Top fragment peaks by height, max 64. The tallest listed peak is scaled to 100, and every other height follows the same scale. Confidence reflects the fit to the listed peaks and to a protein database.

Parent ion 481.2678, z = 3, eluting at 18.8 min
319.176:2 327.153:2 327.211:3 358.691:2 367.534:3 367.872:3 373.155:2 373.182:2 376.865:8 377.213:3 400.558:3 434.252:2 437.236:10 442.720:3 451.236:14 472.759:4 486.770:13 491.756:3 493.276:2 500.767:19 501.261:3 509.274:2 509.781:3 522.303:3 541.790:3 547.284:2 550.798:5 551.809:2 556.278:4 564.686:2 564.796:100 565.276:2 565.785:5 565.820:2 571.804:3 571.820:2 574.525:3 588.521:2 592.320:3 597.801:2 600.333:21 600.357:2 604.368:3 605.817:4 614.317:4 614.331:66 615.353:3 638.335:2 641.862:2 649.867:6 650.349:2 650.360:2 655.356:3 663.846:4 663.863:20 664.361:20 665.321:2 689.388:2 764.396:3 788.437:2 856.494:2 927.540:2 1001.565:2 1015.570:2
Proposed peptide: NAWHRVHVQVVP
Estimated confidence: 99%
Other contenders: none
Mods: none | Calculated mass: 1440.7739 Da | Precursor error: +5.3 ppm | Bond coverage: 7 of 11 | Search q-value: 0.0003 | Protein match: Sulfite oxidase, mitochondrial (Suox, Q8R086) | Organism: Mus musculus | Precursor neutral mass: 1440.782 Da | Order not shown by the fragments: N1-R5
Assigned peaks:
b7-NH3++: 442.720
b7++: 451.236
b8-H2O++: 491.756
b8++: 500.767
b9-NH3++: 556.278
b9++: 564.796
b10-NH3++: 605.817
b10++: 614.331
b11-NH3++: 655.356
b11++: 663.863
b11++ 13C: 664.361
b5: 665.321
b6: 764.396

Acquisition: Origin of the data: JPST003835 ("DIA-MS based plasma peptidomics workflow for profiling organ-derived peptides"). The sample under study is from Mus musculus. Sample conditions: material: liver; extract: endogenous peptide extract. The spectra come from peptides that were not subjected to protease digestion. These spectra were measured on timsTOF HT.